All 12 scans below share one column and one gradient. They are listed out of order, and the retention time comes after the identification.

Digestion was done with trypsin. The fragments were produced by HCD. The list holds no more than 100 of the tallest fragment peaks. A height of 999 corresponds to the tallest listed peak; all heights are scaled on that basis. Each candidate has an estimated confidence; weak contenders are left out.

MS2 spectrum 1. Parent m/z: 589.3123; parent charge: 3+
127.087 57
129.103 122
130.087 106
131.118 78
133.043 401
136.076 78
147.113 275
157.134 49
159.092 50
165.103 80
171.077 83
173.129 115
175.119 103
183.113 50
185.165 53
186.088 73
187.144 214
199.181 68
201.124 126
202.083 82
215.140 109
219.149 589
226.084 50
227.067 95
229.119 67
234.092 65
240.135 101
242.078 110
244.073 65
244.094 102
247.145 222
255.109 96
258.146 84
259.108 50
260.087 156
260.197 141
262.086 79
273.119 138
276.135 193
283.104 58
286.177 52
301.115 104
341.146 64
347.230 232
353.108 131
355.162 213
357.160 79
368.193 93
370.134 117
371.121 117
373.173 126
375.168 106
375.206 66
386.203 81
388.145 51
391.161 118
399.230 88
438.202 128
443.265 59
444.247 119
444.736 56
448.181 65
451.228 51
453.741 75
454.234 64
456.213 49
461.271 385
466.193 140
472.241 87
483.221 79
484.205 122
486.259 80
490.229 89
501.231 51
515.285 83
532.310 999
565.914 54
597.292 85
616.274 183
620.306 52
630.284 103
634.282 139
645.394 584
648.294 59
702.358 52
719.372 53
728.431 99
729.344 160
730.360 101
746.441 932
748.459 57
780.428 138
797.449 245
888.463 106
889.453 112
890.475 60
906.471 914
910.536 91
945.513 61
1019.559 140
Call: VFQDGSLLC[Carbamidomethyl]TLANSLK 99%
Explained peaks: 129.10 = y1-H2O | 130.09 = y1-NH3 | 133.04 = imm(C(cam)) | 147.11 = y1 | 173.13 = int. SL-CO | 183.11 = int. SL-H2O | 186.09 = int. AN | 187.14 = int. TL-CO | 201.12 = int. SL | 202.08 = int. NS | 215.14 = int. TL | 219.15 = a2 | 234.09 = int. C[Carbamidomethyl]T-CO | 242.08 = int. DGS-H2O | 244.07 = int. C[Carbamidomethyl]T-H2O | 244.09 = int. QD | 247.15 = b2 | 255.11 = int. ANS-H2O | 258.15 = y5-NH3^2 | 260.09 = int. DGS | 260.20 = y2 | 262.09 = int. C[Carbamidomethyl]T | 273.12 = int. ANS | 276.14 = int. FQ | 286.18 = int. TLA | 301.12 = int. QDG | 347.23 = y3 | 357.16 = int. LC[Carbamidomethyl]T-H2O | 373.17 = int. DGSL | 375.17 = int. LC[Carbamidomethyl]T | 375.21 = b3 | 386.20 = int. LANS | 388.15 = int. QDGS | 391.16 = int. FQD | 443.27 = y4-H2O | 444.25 = y4-NH3 | 444.74 = y8-H2O^2 | 448.18 = int. FQDG | 453.74 = y8^2 | 461.27 = y4 | 490.23 = b4 | 515.29 = y5-NH3 | 532.31 = y5 | 616.27 = b6-H2O | 634.28 = b6 | 645.39 = y6 | 728.43 = y7-H2O | 746.44 = y7 | 888.46 = y8-H2O | 889.45 = y8-NH3 | 906.47 = y8 | 1019.56 = y9
Retention time: 78.4 min

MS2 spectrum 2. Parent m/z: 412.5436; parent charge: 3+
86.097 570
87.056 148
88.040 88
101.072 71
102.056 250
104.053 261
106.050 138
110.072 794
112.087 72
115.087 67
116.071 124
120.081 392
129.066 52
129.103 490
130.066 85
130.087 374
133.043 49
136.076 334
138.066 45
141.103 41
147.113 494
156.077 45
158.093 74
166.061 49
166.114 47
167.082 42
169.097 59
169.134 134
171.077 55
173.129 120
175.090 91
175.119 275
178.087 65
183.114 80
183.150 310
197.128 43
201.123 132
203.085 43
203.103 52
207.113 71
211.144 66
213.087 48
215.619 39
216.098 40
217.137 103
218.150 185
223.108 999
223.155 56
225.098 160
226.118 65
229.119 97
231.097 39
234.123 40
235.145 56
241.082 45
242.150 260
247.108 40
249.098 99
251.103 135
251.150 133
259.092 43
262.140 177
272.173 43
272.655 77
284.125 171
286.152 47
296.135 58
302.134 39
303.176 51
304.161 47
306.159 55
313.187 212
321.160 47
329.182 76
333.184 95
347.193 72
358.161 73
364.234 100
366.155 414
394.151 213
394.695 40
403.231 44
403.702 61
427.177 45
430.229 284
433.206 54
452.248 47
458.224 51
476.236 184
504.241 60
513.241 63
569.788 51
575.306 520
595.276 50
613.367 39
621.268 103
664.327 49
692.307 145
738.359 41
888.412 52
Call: PLHSHSFPADK 99%
Explained peaks: 86.10 = imm(L/I) | 88.04 = imm(D) | 110.07 = imm(H) | 120.08 = imm(F) | 129.10 = y1-H2O | 130.09 = y1-NH3 | 147.11 = y1 | 183.15 = a2 | 211.14 = b2 | 215.62 = y4^2 | 262.14 = y2 | 284.13 = int. PAD | 321.16 = b6-H2O^2 | 394.70 = b7-H2O^2 | 403.70 = b7^2 | 430.23 = y4 | 504.24 = y9-H2O^2 | 513.24 = y9^2 | 569.79 = y10^2 | 664.33 = y6 | 888.41 = y8
Retention time: 10.6 min

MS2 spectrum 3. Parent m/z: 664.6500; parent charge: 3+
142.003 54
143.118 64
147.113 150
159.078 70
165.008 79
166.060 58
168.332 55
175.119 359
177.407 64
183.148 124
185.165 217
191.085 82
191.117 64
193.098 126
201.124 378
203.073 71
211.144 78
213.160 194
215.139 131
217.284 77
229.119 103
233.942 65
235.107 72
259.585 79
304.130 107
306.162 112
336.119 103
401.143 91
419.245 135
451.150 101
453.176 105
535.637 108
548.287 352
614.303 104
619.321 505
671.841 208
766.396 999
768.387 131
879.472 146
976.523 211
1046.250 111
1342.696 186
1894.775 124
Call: FSSMLGYDDPLFAELMR 99%
Explained peaks: 175.12 = y1 | 183.15 = int. PL-CO | 211.14 = int. PL | 235.11 = b2 | 304.13 = b3-H2O | 306.16 = y2 | 336.12 = int. GYD | 419.25 = y3 | 453.18 = b4 | 548.29 = y4 | 619.32 = y5 | 766.40 = y6 | 879.47 = y7 | 976.52 = y8
Retention time: 85.4 min

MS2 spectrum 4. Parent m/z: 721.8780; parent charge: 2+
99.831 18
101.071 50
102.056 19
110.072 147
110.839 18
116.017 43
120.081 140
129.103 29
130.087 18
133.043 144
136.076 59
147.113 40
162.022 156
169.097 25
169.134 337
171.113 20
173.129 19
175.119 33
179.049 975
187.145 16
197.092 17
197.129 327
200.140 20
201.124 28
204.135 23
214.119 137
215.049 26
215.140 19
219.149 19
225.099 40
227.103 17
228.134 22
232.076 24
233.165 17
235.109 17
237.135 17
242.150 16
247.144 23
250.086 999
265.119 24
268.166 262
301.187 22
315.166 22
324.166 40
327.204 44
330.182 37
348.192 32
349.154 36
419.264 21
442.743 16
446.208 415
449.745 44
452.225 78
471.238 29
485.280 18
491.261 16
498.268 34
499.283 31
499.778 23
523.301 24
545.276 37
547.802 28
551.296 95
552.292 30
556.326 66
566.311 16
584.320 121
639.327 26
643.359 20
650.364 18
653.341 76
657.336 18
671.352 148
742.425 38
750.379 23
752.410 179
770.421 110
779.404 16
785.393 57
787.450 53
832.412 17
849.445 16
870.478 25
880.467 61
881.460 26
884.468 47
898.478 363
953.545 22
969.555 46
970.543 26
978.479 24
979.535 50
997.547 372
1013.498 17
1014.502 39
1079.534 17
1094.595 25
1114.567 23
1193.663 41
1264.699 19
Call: ISFVHSVQVPVAC[Carbamidomethyl] 99%
Explained peaks: 101.07 = imm(Q) | 110.07 = imm(H) | 120.08 = imm(F) | 133.04 = imm(C(cam)) | 169.13 = int. VP-CO | 171.11 = int. VA | 173.13 = a2 | 179.05 = y1 | 197.13 = int. VP | 200.14 = int. VQ-CO | 201.12 = b2 | 219.15 = int. FV-CO | 225.10 = int. HS | 228.13 = int. VQ | 232.08 = y2-H2O | 235.11 = int. SF | 237.14 = int. VH | 247.14 = int. FV | 250.09 = y2 | 268.17 = int. PVA | 315.17 = int. SVQ | 324.17 = int. VHS | 327.20 = int. VQV | 330.18 = b3-H2O | 348.19 = b3 | 349.15 = y3 | 446.21 = y4 | 449.75 = b8^2 | 452.23 = int. HSVQ | 471.24 = int. SFVH | 499.28 = b9^2 | 545.28 = y5 | 547.80 = b10^2 | 556.33 = a5 | 566.31 = b5-H2O | 584.32 = b5 | 643.36 = a6 | 653.34 = b6-H2O | 671.35 = b6 | 742.43 = a7 | 752.41 = b7-H2O | 770.42 = b7 | 880.47 = b8-H2O | 881.46 = b8-NH3 | 898.48 = b8 | 969.56 = a9 | 978.48 = y9-H2O | 979.54 = b9-H2O | 997.55 = b9 | 1094.60 = b10 | 1193.66 = b11 | 1264.70 = b12
Retention time: 48.8 min

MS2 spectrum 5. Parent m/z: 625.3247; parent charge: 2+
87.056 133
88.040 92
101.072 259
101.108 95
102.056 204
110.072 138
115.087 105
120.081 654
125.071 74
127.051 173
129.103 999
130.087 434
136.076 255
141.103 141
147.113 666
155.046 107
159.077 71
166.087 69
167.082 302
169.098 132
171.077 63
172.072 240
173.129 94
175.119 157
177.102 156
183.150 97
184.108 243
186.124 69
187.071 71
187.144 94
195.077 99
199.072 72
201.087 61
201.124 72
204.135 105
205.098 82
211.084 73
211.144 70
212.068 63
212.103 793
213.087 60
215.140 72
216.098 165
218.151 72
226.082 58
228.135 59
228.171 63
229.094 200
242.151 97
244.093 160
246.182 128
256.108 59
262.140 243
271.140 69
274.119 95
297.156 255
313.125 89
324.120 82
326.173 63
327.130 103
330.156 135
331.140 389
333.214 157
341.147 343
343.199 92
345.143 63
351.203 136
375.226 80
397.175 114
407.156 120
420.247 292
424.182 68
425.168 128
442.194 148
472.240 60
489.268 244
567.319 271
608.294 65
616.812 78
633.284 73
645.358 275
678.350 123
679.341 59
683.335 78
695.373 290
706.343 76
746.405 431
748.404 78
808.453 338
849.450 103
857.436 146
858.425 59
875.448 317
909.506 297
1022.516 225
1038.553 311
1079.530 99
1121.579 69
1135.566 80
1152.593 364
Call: PNETLQFSSVK 99%
Explained peaks: 87.06 = imm(N) | 101.07 = imm(Q) | 101.11 = imm(K) | 102.06 = imm(E) | 120.08 = imm(F) | 129.10 = y1-H2O | 130.09 = y1-NH3 | 147.11 = y1 | 184.11 = a2 | 195.08 = b2-NH3 | 212.10 = b2 | 228.17 = y2-H2O | 246.18 = y2 | 324.12 = b3-NH3 | 327.13 = int. NET-H2O | 333.21 = y3 | 341.15 = b3 | 343.20 = int. TLQ | 345.14 = int. NET | 420.25 = y4 | 424.18 = b4-H2O | 425.17 = b4-NH3 | 442.19 = b4 | 472.24 = int. ETLQ | 567.32 = y5 | 616.81 = precursor-NH3^2 | 678.35 = y6-NH3 | 683.34 = b6 | 695.37 = y6 | 808.45 = y7 | 909.51 = y8 | 1038.55 = y9 | 1135.57 = y10-NH3 | 1152.59 = y10
Retention time: 31.7 min

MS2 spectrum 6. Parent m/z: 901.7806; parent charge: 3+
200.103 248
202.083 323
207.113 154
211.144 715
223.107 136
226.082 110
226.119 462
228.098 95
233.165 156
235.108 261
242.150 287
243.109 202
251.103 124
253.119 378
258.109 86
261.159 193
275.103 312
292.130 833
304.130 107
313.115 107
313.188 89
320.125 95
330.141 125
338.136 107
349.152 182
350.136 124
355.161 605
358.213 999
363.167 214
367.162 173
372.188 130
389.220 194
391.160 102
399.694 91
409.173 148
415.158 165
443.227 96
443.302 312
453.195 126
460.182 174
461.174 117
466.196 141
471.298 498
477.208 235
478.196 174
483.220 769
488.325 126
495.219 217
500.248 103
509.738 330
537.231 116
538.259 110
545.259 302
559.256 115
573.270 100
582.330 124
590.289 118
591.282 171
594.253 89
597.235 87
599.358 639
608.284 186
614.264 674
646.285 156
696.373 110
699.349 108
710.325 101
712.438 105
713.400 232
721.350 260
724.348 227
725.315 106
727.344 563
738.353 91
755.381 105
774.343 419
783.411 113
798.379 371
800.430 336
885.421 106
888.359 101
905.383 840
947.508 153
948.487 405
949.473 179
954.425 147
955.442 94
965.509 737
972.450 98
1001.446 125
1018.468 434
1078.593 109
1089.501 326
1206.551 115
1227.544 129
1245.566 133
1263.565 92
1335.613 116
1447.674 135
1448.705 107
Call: YQPQEQMIASSYAQLPLFLQNSF 99%
Explained peaks: 235.11 = y2-H2O | 253.12 = y2 | 275.10 = b2-NH3 | 292.13 = b2 | 313.19 = int. AQL | 320.13 = int. SSY-H2O | 330.14 = int. QNS | 338.14 = int. SSY | 349.15 = y3-H2O | 350.14 = y3-NH3 | 355.16 = int. PQE | 358.21 = int. PLF | 363.17 = int. YAQ | 367.16 = y3 | 389.22 = int. FLQ | 409.17 = int. ASSY | 443.23 = int. LQNS | 471.30 = int. LPLF | 477.21 = y4-H2O | 478.20 = y4-NH3 | 483.22 = int. QPQE | 495.22 = y4 | 590.29 = y5-H2O | 591.28 = y5-NH3 | 599.36 = int. PLFLQ | 614.26 = int. PQEQM | 646.29 = b5 | 713.40 = int. PLFLQN | 727.34 = int. PQEQMI | 738.35 = y6-NH3 | 774.34 = b6 | 888.36 = b7-NH3 | 905.38 = b7 | 947.51 = y8-H2O | 948.49 = y8-NH3 | 965.51 = y8 | 1001.45 = b8-NH3 | 1018.47 = b8 | 1078.59 = y9 | 1089.50 = b9 | 1245.57 = b11-H2O | 1263.57 = b11
Retention time: 93.8 min

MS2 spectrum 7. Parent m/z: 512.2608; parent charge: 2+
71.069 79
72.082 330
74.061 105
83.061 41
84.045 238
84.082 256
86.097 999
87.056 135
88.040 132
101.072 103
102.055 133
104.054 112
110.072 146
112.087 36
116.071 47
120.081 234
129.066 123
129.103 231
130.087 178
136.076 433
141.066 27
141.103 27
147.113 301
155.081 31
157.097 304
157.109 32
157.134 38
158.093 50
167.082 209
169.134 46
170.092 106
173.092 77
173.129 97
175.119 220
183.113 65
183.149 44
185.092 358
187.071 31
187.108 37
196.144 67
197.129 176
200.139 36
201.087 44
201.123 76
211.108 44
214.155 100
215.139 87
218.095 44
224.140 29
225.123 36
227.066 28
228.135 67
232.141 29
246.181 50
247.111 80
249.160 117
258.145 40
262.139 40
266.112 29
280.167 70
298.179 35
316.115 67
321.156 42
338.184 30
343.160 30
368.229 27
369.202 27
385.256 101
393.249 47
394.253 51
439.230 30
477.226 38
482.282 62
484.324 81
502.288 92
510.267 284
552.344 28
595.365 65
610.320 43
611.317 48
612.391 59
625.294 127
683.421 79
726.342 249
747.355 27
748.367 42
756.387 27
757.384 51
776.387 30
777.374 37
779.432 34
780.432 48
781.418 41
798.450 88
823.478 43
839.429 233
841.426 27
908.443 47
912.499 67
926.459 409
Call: PSLTDATYR 99%
Explained peaks: 74.06 = imm(T) | 86.10 = imm(L/I) | 88.04 = imm(D) | 112.09 = imm(R-NH3) | 136.08 = imm(Y) | 157.10 = a2 | 157.11 = y1-H2O | 158.09 = y1-NH3 | 167.08 = b2-H2O | 175.12 = y1 | 185.09 = b2 | 280.17 = b3-H2O | 298.18 = b3 | 321.16 = y2-NH3 | 338.18 = y2 | 439.23 = y3 | 510.27 = y4 | 625.29 = y5 | 726.34 = y6 | 839.43 = y7 | 908.44 = y8-H2O | 926.46 = y8
Retention time: 23.8 min

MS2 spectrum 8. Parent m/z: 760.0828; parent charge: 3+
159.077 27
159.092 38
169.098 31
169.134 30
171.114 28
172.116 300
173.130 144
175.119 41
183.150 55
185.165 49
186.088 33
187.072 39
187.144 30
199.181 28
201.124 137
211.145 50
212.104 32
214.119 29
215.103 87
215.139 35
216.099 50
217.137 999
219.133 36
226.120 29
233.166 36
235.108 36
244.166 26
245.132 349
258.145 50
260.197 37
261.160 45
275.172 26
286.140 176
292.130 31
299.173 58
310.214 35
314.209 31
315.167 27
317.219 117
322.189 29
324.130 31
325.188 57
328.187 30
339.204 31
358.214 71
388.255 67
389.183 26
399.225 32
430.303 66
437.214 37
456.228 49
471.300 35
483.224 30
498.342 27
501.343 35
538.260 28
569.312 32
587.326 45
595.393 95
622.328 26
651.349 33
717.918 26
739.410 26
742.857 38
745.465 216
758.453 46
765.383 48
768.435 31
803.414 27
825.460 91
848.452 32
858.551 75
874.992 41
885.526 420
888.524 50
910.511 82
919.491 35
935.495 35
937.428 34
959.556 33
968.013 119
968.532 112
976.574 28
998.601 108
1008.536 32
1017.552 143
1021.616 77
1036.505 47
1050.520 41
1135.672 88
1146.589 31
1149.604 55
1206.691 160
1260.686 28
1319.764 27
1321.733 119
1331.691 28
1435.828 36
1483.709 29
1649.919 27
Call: MIVDAVNTLDAHLPLNMIGIK 99%
Explained peaks: 159.08 = int. DA-CO | 171.11 = int. AV | 183.15 = int. LP-CO | 187.07 = int. DA | 187.14 = int. TL-CO | 211.15 = int. LP | 214.12 = int. VN | 215.10 = int. VD | 215.14 = int. TL | 216.10 = int. NT | 217.14 = a2 | 245.13 = b2 | 260.20 = y2 | 286.14 = int. VDA | 315.17 = int. VNT | 317.22 = y3 | 322.19 = int. AHL | 324.13 = int. DAH | 325.19 = int. PLN | 328.19 = int. IVD | 399.23 = int. IVDA | 430.30 = y4 | 437.21 = int. LDAH | 456.23 = int. PLNM | 569.31 = int. PLNMI | 717.92 = y13^2 | 768.44 = y14^2 | 825.46 = y15^2 | 874.99 = y16^2 | 885.53 = y8 | 910.51 = y17^2 | 968.01 = y18^2 | 998.60 = y9 | 1017.55 = y19^2 | 1135.67 = y10 | 1206.69 = y11 | 1321.73 = y12 | 1649.92 = y15
Retention time: 79.4 min

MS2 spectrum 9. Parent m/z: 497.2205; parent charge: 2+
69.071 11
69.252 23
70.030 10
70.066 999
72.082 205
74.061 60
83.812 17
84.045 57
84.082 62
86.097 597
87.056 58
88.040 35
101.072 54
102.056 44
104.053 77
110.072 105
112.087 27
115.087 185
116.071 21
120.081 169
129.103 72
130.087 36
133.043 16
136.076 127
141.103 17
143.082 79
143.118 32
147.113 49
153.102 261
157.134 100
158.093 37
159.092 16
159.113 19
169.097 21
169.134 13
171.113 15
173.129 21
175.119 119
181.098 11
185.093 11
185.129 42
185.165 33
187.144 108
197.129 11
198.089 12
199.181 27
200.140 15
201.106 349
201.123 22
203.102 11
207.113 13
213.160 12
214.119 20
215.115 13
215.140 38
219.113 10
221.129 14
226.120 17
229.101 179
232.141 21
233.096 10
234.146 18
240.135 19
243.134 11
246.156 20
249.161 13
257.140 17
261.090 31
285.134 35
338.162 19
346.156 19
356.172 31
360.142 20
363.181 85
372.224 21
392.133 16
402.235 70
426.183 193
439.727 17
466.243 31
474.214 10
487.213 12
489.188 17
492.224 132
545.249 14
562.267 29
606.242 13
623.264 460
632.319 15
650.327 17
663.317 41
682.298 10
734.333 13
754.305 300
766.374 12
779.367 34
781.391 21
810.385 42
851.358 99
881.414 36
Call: AAPMMEMGR 99%
Explained peaks: 70.07 = imm(P) | 84.05 = imm(E-H2O) | 102.06 = imm(E) | 104.05 = imm(M) | 112.09 = imm(R-NH3) | 115.09 = a2 | 141.10 = int. AP-CO | 143.08 = b2 | 158.09 = y1-NH3 | 169.10 = int. AP | 175.12 = y1 | 201.11 = int. PM-CO | 215.12 = y2-NH3 | 229.10 = int. PM | 232.14 = y2 | 233.10 = int. ME-CO | 240.14 = b3 | 261.09 = int. ME | 346.16 = y3-NH3 | 360.14 = int. PMM | 363.18 = y3 | 392.13 = int. MME | 426.18 = y7^2 | 474.21 = y4-H2O | 489.19 = int. PMME | 492.22 = y4 | 606.24 = y5-NH3 | 623.26 = y5 | 754.31 = y6 | 851.36 = y7
Retention time: 25.6 min

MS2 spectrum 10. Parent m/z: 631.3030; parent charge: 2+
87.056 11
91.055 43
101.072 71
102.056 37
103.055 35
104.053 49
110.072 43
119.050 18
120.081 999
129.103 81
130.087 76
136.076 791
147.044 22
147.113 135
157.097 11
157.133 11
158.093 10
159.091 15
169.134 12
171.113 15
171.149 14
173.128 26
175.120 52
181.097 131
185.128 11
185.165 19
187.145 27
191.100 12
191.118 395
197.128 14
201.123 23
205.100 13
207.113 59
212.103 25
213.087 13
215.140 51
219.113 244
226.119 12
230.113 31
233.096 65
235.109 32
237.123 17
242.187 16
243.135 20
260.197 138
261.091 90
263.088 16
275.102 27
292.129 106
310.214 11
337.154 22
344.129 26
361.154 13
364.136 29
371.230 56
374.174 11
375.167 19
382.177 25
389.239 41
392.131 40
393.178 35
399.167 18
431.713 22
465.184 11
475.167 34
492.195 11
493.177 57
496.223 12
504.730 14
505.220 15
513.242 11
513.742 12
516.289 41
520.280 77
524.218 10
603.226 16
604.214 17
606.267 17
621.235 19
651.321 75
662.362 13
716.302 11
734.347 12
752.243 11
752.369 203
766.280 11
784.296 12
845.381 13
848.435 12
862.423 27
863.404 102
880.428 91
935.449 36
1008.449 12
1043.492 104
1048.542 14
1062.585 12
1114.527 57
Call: FAYQTMMEIK 99%
Explained peaks: 101.07 = imm(Q) | 102.06 = imm(E) | 104.05 = imm(M) | 120.08 = imm(F) | 129.10 = y1-H2O | 130.09 = y1-NH3 | 136.08 = imm(Y) | 147.11 = y1 | 191.12 = a2 | 205.10 = int. TM-CO | 207.11 = int. AY-CO | 212.10 = int. QT-H2O | 215.14 = int. EI-CO | 219.11 = b2 | 230.11 = int. QT | 233.10 = int. TM | 235.11 = int. AY | 242.19 = y2-H2O | 243.14 = int. EI | 260.20 = y2 | 261.09 = int. ME | 263.09 = int. MM | 292.13 = int. YQ | 361.15 = int. QTM | 364.14 = int. TMM | 371.23 = y3-H2O | 374.17 = int. MEI | 375.17 = int. YQT-H2O | 382.18 = b3 | 389.24 = y3 | 392.13 = int. MME | 393.18 = int. YQT | 431.71 = y7-H2O^2 | 492.20 = int. QTMM | 493.18 = int. TMME | 513.24 = y8-H2O^2 | 513.74 = y8-NH3^2 | 520.28 = y4 | 524.22 = int. YQTM | 651.32 = y5 | 752.37 = y6 | 862.42 = y7-H2O | 863.40 = y7-NH3 | 880.43 = y7 | 1043.49 = y8 | 1114.53 = y9
Retention time: 50.1 min

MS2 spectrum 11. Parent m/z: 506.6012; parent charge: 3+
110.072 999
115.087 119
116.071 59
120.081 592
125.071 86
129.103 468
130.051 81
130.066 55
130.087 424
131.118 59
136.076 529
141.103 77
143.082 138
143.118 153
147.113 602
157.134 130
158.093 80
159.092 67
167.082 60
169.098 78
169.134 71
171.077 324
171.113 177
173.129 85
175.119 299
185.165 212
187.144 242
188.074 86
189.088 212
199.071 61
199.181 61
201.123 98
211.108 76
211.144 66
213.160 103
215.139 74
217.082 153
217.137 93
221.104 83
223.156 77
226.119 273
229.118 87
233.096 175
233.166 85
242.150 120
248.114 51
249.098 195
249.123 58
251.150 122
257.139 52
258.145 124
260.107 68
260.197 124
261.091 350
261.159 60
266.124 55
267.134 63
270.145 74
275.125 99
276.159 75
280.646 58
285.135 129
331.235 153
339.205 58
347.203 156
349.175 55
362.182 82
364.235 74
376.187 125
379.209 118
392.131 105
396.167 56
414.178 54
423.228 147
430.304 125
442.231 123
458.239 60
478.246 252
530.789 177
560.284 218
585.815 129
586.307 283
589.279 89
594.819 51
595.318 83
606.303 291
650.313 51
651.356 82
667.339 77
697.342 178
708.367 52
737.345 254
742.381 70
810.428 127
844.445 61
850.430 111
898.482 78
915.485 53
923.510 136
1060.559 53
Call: N[Deamidated]TIQHLIHHFEK 98%
Explained peaks: 110.07 = imm(H) | 120.08 = imm(F) | 129.10 = y1-H2O | 130.09 = y1-NH3 | 147.11 = y1 | 189.09 = a2 | 199.07 = b2-H2O | 217.08 = b2 | 258.15 = y2-H2O | 276.16 = y2 | 280.65 = y4^2 | 349.18 = y5^2 | 364.24 = int. HLI | 379.21 = int. IQH | 396.17 = int. HFE-H2O | 414.18 = int. HFE | 423.23 = y3 | 530.79 = y8^2 | 560.28 = y4 | 585.82 = y9-H2O^2 | 586.31 = y9-NH3^2 | 594.82 = y9^2 | 651.36 = y10^2 | 697.34 = y5 | 708.37 = b6 | 810.43 = y6 | 923.51 = y7
Retention time: 45.4 min

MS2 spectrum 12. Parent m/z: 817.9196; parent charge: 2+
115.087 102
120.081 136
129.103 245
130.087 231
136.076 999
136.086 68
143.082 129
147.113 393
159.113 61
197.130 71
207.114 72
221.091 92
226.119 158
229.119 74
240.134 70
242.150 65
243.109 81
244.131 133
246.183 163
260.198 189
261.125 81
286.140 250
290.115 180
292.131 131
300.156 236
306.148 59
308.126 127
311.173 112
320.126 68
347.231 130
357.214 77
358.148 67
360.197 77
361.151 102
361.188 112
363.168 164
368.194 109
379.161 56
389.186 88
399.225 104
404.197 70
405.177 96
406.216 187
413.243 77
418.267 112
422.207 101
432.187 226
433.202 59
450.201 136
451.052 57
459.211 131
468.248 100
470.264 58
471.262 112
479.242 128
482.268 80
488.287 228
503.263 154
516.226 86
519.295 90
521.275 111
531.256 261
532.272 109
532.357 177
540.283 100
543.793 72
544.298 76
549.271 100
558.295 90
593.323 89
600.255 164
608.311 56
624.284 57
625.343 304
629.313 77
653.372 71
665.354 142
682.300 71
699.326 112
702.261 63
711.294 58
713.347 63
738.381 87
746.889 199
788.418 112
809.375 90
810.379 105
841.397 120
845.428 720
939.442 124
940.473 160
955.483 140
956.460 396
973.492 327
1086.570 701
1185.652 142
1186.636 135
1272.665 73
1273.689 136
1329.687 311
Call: AAYGSVLQGYHNQVK 99%
Explained peaks: 115.09 = a2 | 129.10 = y1-H2O | 130.09 = y1-NH3 | 136.08 = imm(Y) | 143.08 = b2 | 147.11 = y1 | 226.12 = int. GSV-H2O | 242.15 = int. LQ | 243.11 = int. NQ | 244.13 = int. GSV | 246.18 = y2 | 290.12 = int. YGS-H2O | 292.13 = int. AYG | 306.15 = b3 | 308.13 = int. YGS | 357.21 = y3-NH3 | 363.17 = b4 | 379.16 = int. AYGS | 422.21 = a5 | 432.19 = b5-H2O | 450.20 = b5 | 471.26 = y4-NH3 | 479.24 = int. HNQV | 488.29 = y4 | 521.28 = a6 | 531.26 = b6-H2O | 543.79 = y9^2 | 544.30 = y9^2 13C | 549.27 = b6 | 593.32 = y10^2 | 608.31 = y5-NH3 | 625.34 = y5 | 665.35 = y12^2 | 738.38 = y13-NH3^2 | 746.89 = y13^2 | 788.42 = y6 | 845.43 = y7 | 956.46 = y8-NH3 | 973.49 = y8 | 1086.57 = y9 | 1185.65 = y10 | 1272.67 = y11 | 1329.69 = y12
Retention time: 30.8 min